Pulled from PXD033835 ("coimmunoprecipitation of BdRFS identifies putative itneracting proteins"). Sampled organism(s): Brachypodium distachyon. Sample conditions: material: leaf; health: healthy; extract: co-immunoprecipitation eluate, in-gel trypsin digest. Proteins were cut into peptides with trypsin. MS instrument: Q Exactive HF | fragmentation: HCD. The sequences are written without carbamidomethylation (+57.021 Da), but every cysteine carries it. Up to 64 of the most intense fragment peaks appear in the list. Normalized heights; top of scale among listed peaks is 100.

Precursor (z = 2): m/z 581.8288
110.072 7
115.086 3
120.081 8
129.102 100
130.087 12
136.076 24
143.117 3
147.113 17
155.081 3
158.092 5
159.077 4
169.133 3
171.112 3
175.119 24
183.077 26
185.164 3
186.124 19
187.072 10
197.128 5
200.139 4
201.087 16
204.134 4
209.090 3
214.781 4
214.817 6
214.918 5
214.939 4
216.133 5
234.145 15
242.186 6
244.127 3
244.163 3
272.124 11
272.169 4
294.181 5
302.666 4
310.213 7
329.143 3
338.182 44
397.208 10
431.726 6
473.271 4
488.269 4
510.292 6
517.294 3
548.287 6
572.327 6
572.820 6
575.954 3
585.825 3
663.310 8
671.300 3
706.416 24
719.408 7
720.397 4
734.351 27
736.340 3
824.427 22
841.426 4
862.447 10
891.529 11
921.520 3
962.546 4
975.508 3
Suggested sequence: [Acetyl]-SAAGKPVLYSK
How sure: firm
PTMs: acetylation on the N-terminus; Molecular formula: C53H87N13O16; Intensity explained: 48%; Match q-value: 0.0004; From protein: GST N-terminal domain-containing protein (BRADI_4g40178v3, A0A0Q3HU77); Protein positions: 2-12; Organism: Brachypodium distachyon; Precursor neutral mass: 1161.643 Da; Stretches of unproven order: S1-A2, P6-V7
Fragment matches:
- 129.102: y1-18
- 183.077: b2-18
- 136.076: imm(Y)
- 706.416: y6
- 147.113: y1
- 201.087: b2
- 234.145: y2
- 130.087: y1-17
- 272.124: b3
- 891.529: y8
- 397.208: y3
- 310.213: internal-PVL
- 510.292: y4
- 572.820: prec-18^2+
- 216.133: y2-18
- 473.271: y9-17^2+
- 329.143: b4
- 244.127: a3